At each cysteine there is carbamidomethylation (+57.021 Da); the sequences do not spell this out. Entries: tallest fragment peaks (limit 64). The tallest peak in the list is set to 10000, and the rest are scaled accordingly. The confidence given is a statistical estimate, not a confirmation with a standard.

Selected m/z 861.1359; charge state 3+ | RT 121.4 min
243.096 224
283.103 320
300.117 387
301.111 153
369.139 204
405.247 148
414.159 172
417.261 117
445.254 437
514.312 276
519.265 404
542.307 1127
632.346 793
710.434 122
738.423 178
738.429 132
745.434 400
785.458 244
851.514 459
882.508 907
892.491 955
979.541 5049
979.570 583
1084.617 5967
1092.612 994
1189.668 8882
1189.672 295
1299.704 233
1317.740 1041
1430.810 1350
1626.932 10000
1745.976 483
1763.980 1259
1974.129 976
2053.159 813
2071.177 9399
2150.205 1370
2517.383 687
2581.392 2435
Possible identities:
1. [Acetyl]-AEGNPPPLHPVLQPLSFLLGTWR | 0.99
Formula: C122H185N31O31 | Calculated mass: 2580.3853 Da | Precursor error: +0.2 ppm | Protein: THAP4-like heme-binding domain-containing protein (LOC112283616, A9T772) | Order not fixed by the main ion series: A1-E2, P7-L8, P10-V11, G20-R23
Fragment annotation: b2 = 243.10, int. EGN-H2O = 283.10, b3 = 300.12, int. EGN = 301.11, int. PPPL = 405.25, b4 = 414.16, int. PPLH = 445.25, y4 = 519.27, int. PPPLH = 542.31, y5 = 632.35, y6 = 745.43, y15++ = 882.51, y7 = 892.49, y8 = 979.54, y19++ = 1084.62, y9 = 1092.61, y10 = 1189.67, y11-H2O = 1299.70, y11 = 1317.74, y12 = 1430.81, y14 = 1626.93, y15-H2O = 1745.98, y15 = 1763.98, y17 = 1974.13, y18-H2O = 2053.16, y18 = 2071.18, y19-H2O = 2150.21, precursor = 2581.39

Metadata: The sample was prepared from Physcomitrium patens. Protease: trypsin. Source instrument: LTQ Orbitrap Velos.